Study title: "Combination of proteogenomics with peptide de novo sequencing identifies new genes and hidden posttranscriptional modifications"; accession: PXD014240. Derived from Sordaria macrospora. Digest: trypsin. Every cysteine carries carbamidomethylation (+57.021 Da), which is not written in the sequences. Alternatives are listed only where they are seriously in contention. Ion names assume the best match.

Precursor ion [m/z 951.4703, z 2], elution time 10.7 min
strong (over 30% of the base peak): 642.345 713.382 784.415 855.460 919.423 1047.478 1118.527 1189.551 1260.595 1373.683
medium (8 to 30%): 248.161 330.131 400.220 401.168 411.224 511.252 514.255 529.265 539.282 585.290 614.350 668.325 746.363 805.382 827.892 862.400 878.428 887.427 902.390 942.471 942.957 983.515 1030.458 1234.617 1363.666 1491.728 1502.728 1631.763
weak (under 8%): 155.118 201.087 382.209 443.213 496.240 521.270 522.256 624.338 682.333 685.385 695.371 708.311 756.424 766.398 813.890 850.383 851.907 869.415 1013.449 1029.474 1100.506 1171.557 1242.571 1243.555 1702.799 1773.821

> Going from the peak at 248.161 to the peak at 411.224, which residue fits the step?
Subtraction gives 163.063, which matches the residue mass of tyrosine (Y) (163.063).

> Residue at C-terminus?
K = lysine.

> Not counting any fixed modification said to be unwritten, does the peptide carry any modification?
No modification to report.

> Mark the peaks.
y2 248.161
y3 411.224
y4 539.282
y5 668.325
y6 805.382
y7 862.400
y8 919.423
y9 1047.478
y10 1118.527
y11 1189.551
y12 1260.595
y13 1373.683
y14 1502.728
y15 1631.763
y16 1702.799
y16(2+) 851.907
y17 1773.821
y17(2+) 887.427
b4 400.220
b5 529.265
b6 642.345
b7 713.382
b8 784.415
b9 855.460
b10 983.515
b13 1234.617
b14 1363.666
b14(2+) 682.333
b15 1491.728
b15(2+) 746.363
b16(2+) 827.892
b17(2+) 878.428
y4-H2O 521.270
y4-NH3 522.256
y8-NH3 902.390
y9-H2O 1029.474
y9-NH3 1030.458
y10-H2O 1100.506
y11-H2O 1171.557
y12-H2O 1242.571
y12-NH3 1243.555
b4-H2O 382.209
b5-H2O 511.252
b6-H2O 624.338
b7-H2O 695.371
b8-H2O 766.398
b17-H2O(2+) 869.415
a6 614.350
a7 685.385
a8 756.424
p-H2O(2+) 942.471
p-NH3(2+) 942.957
internal-AE 201.087
internal-AEE 330.131
internal-AAEE 401.168
internal-AEEL 443.213

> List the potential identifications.
KAAEELAAAQGGHEQYTK
Estimated probability: 0.99

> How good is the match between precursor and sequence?
Calculation gives m/z 951.4712, hence an error of -1.0 ppm.